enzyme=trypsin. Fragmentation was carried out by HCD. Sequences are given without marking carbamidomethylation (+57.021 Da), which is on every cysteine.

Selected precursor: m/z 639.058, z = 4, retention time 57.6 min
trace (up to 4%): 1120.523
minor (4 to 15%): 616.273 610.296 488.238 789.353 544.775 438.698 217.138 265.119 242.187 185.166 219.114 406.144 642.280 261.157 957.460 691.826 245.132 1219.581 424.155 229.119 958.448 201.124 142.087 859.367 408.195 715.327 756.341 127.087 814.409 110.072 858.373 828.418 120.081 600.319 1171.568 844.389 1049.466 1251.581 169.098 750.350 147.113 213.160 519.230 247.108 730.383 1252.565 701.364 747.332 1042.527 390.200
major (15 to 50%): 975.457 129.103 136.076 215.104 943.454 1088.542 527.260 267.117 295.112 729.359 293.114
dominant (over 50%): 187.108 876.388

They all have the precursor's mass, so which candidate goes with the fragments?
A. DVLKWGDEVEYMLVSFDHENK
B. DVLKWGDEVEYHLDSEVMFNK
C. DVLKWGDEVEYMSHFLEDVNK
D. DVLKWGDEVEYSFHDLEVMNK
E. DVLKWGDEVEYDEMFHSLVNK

A fits best. b and y ions that find a matching peak: 20 for A, 13 for B, 15 for C, 12 for D and 12 for E.

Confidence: 99%
Peaks accounted for:
m/z 110.07: Imm-H
m/z 120.08: Imm-F
m/z 129.10: y1-H2O
m/z 136.08: Imm-Y
m/z 147.11: y1
m/z 185.17: VL-CO internal
m/z 187.11: a2
m/z 201.12: EV-CO internal
m/z 213.16: VL internal
m/z 215.10: b2
m/z 217.14: ML-CO internal
m/z 229.12: EV internal
m/z 242.19: LK internal
m/z 245.13: ML internal
m/z 261.16: y2
m/z 265.12: EY-CO internal
m/z 267.12: YM-CO internal
m/z 293.11: EY internal
m/z 295.11: YM internal
m/z 390.20: y3
m/z 406.14: EYM-H2O internal
m/z 408.20: YML internal
m/z 424.16: EYM internal
m/z 438.70: y7^2+
m/z 527.26: y4
m/z 544.78: y9^2+
m/z 610.30: y10^2+
m/z 691.83: y11^2+
m/z 756.34: y12^2+
m/z 789.35: y6
m/z 814.41: b7
m/z 858.37: y7-H2O
m/z 859.37: y7-NH3
m/z 876.39: y7
m/z 943.45: b8
m/z 975.46: y8
m/z 1042.53: b9
m/z 1049.47: y17^2+
m/z 1088.54: y9
m/z 1171.57: b10
m/z 1219.58: y10